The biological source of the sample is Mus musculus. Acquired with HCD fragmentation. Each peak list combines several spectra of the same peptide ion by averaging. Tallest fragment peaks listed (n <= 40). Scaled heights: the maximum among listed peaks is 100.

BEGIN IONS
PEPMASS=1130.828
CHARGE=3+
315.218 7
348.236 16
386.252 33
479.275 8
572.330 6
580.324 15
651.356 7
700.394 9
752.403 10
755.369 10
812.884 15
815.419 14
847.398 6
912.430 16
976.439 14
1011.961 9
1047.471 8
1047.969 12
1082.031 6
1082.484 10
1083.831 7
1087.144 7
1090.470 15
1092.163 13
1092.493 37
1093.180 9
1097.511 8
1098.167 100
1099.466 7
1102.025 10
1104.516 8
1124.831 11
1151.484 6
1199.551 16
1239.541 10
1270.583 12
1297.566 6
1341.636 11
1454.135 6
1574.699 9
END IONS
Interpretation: [+144.1021]-GLAWQDC[+57.0215]DFK[+144.1021]DS[+79.9663]EEAATGEC[+57.0215]TATMGK[+144.1021]
Est. probability: 99%
Theoretical neutral mass: 3389.4617 Da; Residues the ladder does not order: G1-L2, C7-D8, F9-K10, S12-E14, T17-E19, G25-K26
Ions assigned: b2+ = 315.218 | y2+ = 348.236 | b3+ = 386.252 | y3+ = 479.275 | b4+ = 572.330 | y4+ = 580.324 | y5+ = 651.356 | b5+ = 700.394 | y6+ = 752.403 | b10++ = 755.369 | b11++ = 812.884 | b6+ = 815.419 | b12-H3PO4++ = 847.398 | y7+ = 912.430 | b14-H3PO4++ = 976.439 | b15-H3PO4++ = 1011.961 | b16-H3PO4++ = 1047.471 | b16-H3PO4++ M+1 = 1047.969 | b8+ = 1090.470 | precursor-H3PO4+++ = 1098.167 | y18-H3PO4++ = 1102.025 | precursor-H2O+++ = 1124.831 | y10+ = 1199.551 | y20-H3PO4++ = 1239.541 | y11+ = 1270.583 | y12+ = 1341.636 | y23-H3PO4++ = 1454.135